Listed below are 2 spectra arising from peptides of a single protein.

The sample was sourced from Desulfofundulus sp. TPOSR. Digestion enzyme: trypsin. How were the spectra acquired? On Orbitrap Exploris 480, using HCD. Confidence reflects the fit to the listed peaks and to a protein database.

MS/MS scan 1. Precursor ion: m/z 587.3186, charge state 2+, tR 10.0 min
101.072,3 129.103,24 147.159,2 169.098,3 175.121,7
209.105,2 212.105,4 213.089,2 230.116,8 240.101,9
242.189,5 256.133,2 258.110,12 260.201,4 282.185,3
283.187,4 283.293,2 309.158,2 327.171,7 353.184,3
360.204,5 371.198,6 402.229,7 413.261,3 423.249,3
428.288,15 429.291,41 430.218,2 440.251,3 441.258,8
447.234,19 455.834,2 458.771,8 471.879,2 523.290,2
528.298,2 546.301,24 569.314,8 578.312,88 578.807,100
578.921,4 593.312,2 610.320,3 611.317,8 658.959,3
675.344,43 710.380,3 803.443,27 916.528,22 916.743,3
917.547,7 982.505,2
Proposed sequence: QELKEVSGQR
How sure: 0.99
Close rivals: none
Identified fragments:
- a1, 101.07
- y1, 175.12
- a2, 230.12
- b2-18, 240.10
- int(LK), 242.19
- b2, 258.11
- b3-18, 353.18
- y3, 360.20
- b3, 371.20
- y7^2+, 402.23
- y4, 447.23
- y8^2+, 458.77
- y9^2+, 523.29
- y5-18, 528.30
- y5, 546.30
- precursor-18^2+, 578.31
- precursor-17^2+, 578.81
- b5-18, 610.32
- b5-17, 611.32
- y6, 675.34
- b6-17, 710.38
- y7, 803.44
- y8, 916.53
- b9-17, 982.51

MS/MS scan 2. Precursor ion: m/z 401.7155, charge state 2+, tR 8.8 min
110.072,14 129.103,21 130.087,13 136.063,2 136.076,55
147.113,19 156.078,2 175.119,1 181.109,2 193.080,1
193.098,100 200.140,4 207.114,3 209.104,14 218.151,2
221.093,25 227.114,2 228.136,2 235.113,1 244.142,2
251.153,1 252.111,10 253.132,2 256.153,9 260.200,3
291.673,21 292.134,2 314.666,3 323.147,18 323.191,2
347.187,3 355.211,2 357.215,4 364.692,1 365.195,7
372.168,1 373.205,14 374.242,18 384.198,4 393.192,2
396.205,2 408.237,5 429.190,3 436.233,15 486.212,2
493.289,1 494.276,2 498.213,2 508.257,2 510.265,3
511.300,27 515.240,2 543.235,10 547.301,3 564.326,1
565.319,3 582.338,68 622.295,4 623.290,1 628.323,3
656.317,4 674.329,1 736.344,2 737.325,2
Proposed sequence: GYAHNIK
How sure: 0.99
Close rivals: none
Identified fragments:
- immonium H, 110.07
- y1-18, 129.10
- y1-17, 130.09
- immonium Y, 136.08
- y1, 147.11
- int(AH-28), 181.11
- a2, 193.10
- int(NI-28), 200.14
- int(AH), 209.10
- b2, 221.09
- int(NI), 228.14
- int(HN), 252.11
- y4^2+, 256.15
- y2, 260.20
- y5^2+, 291.67
- b3, 292.13
- int(AHN), 323.15
- y3-17, 357.22
- y6-17^2+, 364.69
- int(HNI), 365.20
- int(YAH), 372.17
- y6^2+, 373.21
- y3, 374.24
- b4, 429.19
- int(AHNI), 436.23
- int(YAHN), 486.21
- y4-18, 493.29
- y4-17, 494.28
- y4, 511.30
- a5, 515.24
- b5, 543.24
- y5, 582.34
- a6, 628.32
- b6, 656.32
Probably mixed in: SRYTNNLHAK, 3+, precursor 401.88. Ions: y2 218.15, b2 244.14, y3 355.21, b4 508.26, b5 622.30, b6 736.34

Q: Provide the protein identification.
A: DNA-directed RNA polymerase subunit beta' (rpoC, A0A1M6LZ86, Desulfofundulus thermosubterraneus).

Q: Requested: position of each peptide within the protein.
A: QELKEVSGQR (193-202), GYAHNIK (378-384).

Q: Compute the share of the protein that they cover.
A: 17/1169 residues (1%).